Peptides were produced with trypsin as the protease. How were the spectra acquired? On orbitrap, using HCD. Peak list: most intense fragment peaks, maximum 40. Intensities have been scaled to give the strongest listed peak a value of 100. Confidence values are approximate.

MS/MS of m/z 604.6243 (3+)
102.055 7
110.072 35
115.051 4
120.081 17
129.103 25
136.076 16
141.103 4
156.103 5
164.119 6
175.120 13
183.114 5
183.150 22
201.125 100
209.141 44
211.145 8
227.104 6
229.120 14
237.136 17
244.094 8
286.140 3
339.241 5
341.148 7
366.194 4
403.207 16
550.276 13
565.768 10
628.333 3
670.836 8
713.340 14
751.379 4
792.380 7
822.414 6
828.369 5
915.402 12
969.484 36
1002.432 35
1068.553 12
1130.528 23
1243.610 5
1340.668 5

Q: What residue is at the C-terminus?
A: Arginine (R)

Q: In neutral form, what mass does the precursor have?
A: 1810.851 Da, where the mass equals 3 times (m/z − 1.00728).

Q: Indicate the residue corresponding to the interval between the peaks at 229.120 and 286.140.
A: The peaks are 57.020 apart, matching glycine (G) with residue mass 57.021.

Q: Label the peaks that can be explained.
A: 175.12 y1, 403.21 y4, 550.28 y5, 713.34 y6, 828.37 y7, 915.40 y8, 1002.43 y9, 1130.53 y10, 565.77 y10(2+), 1243.61 y11, 1340.67 y12, 670.84 y12(2+), 792.38 y15(2+), 229.12 b2, 286.14 b3, 201.13 a2, 115.05 internal-GG, 183.15 internal-PI-28, 211.15 internal-PI, 227.10 internal-EP, 244.09 internal-GGE, 339.24 internal-PIK, 341.15 internal-GGEP, 628.33 internal-PIKSSD, 102.06 Imm-E, 120.08 Imm-F, 136.08 Imm-Y

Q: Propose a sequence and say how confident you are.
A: DLGGEPIKSSDYFGNGR
Match confidence: 99%

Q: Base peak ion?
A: mz=201.125; ion=a2; description=the first 2 residues (DL), charge 1+, minus CO

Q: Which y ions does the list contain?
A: y1, y4, y5, y6, y7, y8, y9, y10, y11, y12 and y15.